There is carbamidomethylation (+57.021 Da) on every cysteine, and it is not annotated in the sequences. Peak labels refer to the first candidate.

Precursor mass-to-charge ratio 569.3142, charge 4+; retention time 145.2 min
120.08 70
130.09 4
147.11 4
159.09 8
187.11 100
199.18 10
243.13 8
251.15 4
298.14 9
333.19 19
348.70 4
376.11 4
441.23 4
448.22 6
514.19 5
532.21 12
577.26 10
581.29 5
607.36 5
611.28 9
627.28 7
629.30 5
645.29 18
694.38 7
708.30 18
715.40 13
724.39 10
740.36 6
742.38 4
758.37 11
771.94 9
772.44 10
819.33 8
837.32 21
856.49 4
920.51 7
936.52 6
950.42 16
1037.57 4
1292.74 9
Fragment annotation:
| m/z | ion |
|---|---|
| 187.11 | y2 |
| 724.39 | b6 |
| 936.52 | b8 |
| 1037.57 | b9 |
| 1292.74 | b12 |
| 715.40 | b13^2 |
| 771.94 | b14^2 |
| 920.51 | b17^2 |
| 199.18 | a2 |
| 251.15 | internal HL |
| 298.14 | internal PAE |
| 120.08 | imm(F) |
| 772.44 | b14^2 isotope |
Plausible peptides:
  LLSHCLLVTLAAHLPAEFTPA - 90%
Modifications: only the fixed ones
Formula: C105H168N26O28S
Error: +1.5 ppm
Matched intensity: 53%
Bonds covered: 8 of 20
Taxon: Homo sapiens

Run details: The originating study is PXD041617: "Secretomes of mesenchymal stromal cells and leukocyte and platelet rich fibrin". The biological material was derived from Homo sapiens. The sample: material: L-PRF conditioned medium; extract: conditioned medium, 3 kDa ultrafiltration. Proteolysis: trypsin. MS instrument: LTQ Orbitrap Elite | fragmentation: HCD.